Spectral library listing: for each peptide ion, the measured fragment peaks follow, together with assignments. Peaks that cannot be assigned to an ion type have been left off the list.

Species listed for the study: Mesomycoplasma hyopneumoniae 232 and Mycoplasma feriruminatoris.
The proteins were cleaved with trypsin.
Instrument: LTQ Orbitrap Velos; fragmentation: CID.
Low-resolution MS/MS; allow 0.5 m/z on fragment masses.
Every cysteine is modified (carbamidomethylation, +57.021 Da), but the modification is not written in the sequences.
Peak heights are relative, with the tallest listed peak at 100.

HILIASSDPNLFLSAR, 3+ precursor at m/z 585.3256
add_peak(459.33, 100) = y8++ or b4-H2O
add_peak(593.32, 70) = y5
add_peak(837.42, 52) = b8
add_peak(446.27, 45) = y4
add_peak(654.96, 30) = b12++
add_peak(706.42, 26) = y6
add_peak(594.33, 26) = y5 isotope
add_peak(711.56, 25) = b13++
add_peak(548.32, 21) = b5
add_peak(917.61, 20) = y8
add_peak(333.17, 19) = y3
add_peak(524.89, 14) = b10++
add_peak(707.42, 14) = y6 isotope
add_peak(838.45, 13) = b8 isotope
add_peak(477.31, 12) = b4
add_peak(702.57, 12) = b13-H2O++
add_peak(755.24, 12) = b14++
add_peak(1048.58, 10) = b10
add_peak(918.54, 10) = y8 isotope
add_peak(315.17, 9) = y3-H2O
add_peak(549.35, 9) = b5 isotope
add_peak(447.22, 8) = y4 isotope
add_peak(722.35, 8) = b7
add_peak(635.29, 8) = b6
add_peak(820.49, 6) = y7
add_peak(900.50, 5) = y8-NH3
add_peak(318.29, 5) = b6++
add_peak(251.05, 4) = b2
add_peak(297.13, 4) = y5++
Est. probability: 0.99

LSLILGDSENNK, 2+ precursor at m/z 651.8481
add_peak(763.48, 100) = y7
add_peak(876.36, 41) = y8
add_peak(764.37, 19) = y7 isotope
add_peak(409.12, 12) = b4-H2O
add_peak(427.24, 12) = b4
add_peak(296.14, 10) = b3-H2O
add_peak(540.40, 10) = b5
add_peak(877.37, 9) = y8 isotope
add_peak(591.17, 9) = y5
add_peak(522.21, 8) = b5-H2O
add_peak(706.27, 8) = y6
add_peak(989.51, 7) = y9
add_peak(314.18, 7) = b3
add_peak(399.23, 6) = a4
add_peak(512.32, 5) = a5
add_peak(712.34, 4) = b7
add_peak(1102.59, 4) = y10
add_peak(504.19, 3) = y4
add_peak(859.39, 3) = y8-NH3
add_peak(597.34, 3) = b6
add_peak(746.35, 3) = y7-NH3
add_peak(375.11, 3) = y3
add_peak(990.52, 3) = y9 isotope
add_peak(541.23, 3) = b5 isotope
add_peak(410.20, 2) = b4-H2O isotope
Est. probability: 0.99